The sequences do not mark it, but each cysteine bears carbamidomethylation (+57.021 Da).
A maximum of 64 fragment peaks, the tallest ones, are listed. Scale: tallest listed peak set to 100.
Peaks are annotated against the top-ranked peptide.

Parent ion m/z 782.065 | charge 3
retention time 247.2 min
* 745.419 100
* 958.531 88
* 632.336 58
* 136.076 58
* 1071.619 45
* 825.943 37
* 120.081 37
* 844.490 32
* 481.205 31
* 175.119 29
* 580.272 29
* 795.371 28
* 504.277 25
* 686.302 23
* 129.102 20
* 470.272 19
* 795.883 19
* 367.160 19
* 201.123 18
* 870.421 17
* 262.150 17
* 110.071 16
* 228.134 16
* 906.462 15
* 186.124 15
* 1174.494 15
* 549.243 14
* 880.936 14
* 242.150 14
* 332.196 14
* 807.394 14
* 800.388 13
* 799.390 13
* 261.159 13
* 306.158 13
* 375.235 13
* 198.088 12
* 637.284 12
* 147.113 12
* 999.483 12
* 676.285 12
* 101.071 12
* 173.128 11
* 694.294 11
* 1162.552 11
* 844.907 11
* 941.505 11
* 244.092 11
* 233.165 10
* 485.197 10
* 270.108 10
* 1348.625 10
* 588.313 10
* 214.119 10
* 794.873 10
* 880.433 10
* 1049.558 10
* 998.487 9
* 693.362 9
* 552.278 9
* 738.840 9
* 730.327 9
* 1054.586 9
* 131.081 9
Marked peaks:
imm(Q): 101.071
imm(Y): 136.076
a2: 173.128
y1: 175.119
internal NV-28: 186.124
b2: 201.123
internal NV: 214.119
internal LN: 228.134
internal IQ: 242.150
internal DQ: 244.092
y2: 262.150
internal PGD: 270.108
internal PPGD: 367.160
y3: 375.235
internal PPGDN: 481.205
y4: 504.277
internal PPGDNV: 580.272
y5: 632.336
y6: 745.419
y15^2: 825.943
y7: 844.490
y8-17: 941.505
y8: 958.531
y9-17: 1054.586
y9: 1071.619
b11: 1174.494
Interpretation: LSYDQSPPGDNVLNVIQEISR
ID confidence: 0.99
Close rivals: nothing close
Formula: C101H162N28O36 | Calculated monoisotopic mass: 2343.1707 Da | Matched intensity: 58% | Backbone bonds with an ion: 12 of 20 | Species: Homo sapiens | Order not fixed by the main ion series: L1-S2, Y3-S6, P7-N11

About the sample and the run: The sample was prepared from Homo sapiens. Recorded for this sample: material: ejaculated spermatozoa. Protease used: trypsin. The fragmentation method was HCD.